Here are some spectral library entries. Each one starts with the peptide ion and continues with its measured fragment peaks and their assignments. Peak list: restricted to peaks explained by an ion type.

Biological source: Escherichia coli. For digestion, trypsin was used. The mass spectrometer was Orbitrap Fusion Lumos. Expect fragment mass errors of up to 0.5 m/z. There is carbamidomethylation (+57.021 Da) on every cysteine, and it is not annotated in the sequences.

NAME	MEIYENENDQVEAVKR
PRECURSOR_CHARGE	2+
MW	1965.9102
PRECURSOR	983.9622
m/z	I	label
175.08	482	y1
233.13	551	a2
243.16	104	b2-H2O
261.08	1000	b2
286.09	107	y2-NH3
303.32	76	y2
374.18	239	b3
402.23	127	y3
455.21	67	y4-H2O
473.27	308	y4
584.25	71	y5-H2O
602.46	132	y5
603.41	64	y5 iso1
829.42	417	y7
830.48	107	y7 iso1
944.46	72	y8
1041.43	55	y9-NH3
1058.67	110	y9
1187.51	211	y10
1301.61	362	y11
1302.50	161	y11 iso1
1430.61	268	y12
P(correct): 99%

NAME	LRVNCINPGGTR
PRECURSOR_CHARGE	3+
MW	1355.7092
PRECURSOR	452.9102
m/z	I	label
175.10	724	y1
185.12	180	b3^2+
242.15	142	a2 or b4^2+
244.23	305	y5^2+
253.08	326	b2-NH3
270.16	156	b2
322.21	107	b5^2+
333.07	100	y3
352.20	116	b3-NH3
372.09	95	y4-H2O
390.17	324	y4
483.21	345	b4
487.21	1000	y5
488.22	168	y5 iso1
601.20	229	y6
615.28	514	a5
643.23	469	b5
644.20	86	b5 iso1
P(correct): 99%

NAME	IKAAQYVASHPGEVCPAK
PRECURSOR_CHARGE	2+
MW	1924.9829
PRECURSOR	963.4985
m/z	I	label
200.14	227	y2-H2O
218.12	297	y2
225.09	128	b2-NH3
242.12	279	b2
296.10	145	b3-NH3
313.19	201	b3
315.23	826	y3
457.17	149	y4-H2O
458.15	565	y4-NH3
459.21	232	y4-NH3 iso1
475.20	297	y4
557.30	122	y5-NH3
760.26	140	y7
857.42	1000	y8
858.37	320	y8 iso1
1069.52	121	b10
1081.50	234	y10
1152.54	298	y11
1251.59	114	y12
1414.61	148	y13
P(correct): 99%

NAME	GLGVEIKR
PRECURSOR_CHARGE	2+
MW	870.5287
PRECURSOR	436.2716
m/z	I	label
143.12	1000	a2
157.03	214	y1-H2O
171.13	198	b2
175.09	438	y1
200.10	56	a3
228.16	184	b3
286.12	242	y2-NH3
303.22	115	y2
416.33	207	y3
545.30	479	y4
546.24	95	y4 iso1
627.41	60	y5-NH3
644.45	101	y5
701.41	596	y6
702.32	311	y6 iso1
P(correct): 99%

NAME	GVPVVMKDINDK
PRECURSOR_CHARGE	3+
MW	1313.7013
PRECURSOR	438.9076
m/z	I	label
129.15	1000	a2 or y1-H2O
147.09	136	y1
157.02	112	b2
262.11	86	y2
359.17	89	y3-NH3
376.25	148	y3
377.17	33	y3 iso1
489.26	90	y4
490.17	37	y4 iso1
586.29	43	y5-H2O
604.28	159	y5
605.23	57	y5 iso1
732.35	105	y6
733.39	45	y6 iso1
863.45	130	y7
864.39	44	y7 iso1
962.42	88	y8
963.36	37	y8 iso1
P(correct): 99%

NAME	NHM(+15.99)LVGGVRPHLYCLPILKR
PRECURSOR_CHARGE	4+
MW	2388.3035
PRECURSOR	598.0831
m/z	I	label
175.13	337	y1
200.09	101	b3^2+
224.11	73	a2
234.12	87	b2-H2O
235.05	278	b2-NH3
252.08	463	b2
286.18	130	y2-NH3
303.23	67	y2
313.78	141	y5^2+
370.35	68	y6^2+
399.16	159	b3
416.26	322	y3
484.26	72	a4
495.12	68	b4-NH3
512.22	144	b4
529.32	243	y4
594.27	84	b5-NH3
607.73	152	b11^2+
626.43	1000	y5
627.39	274	y5 iso1
739.48	93	y6
899.54	120	y7
P(correct): 99%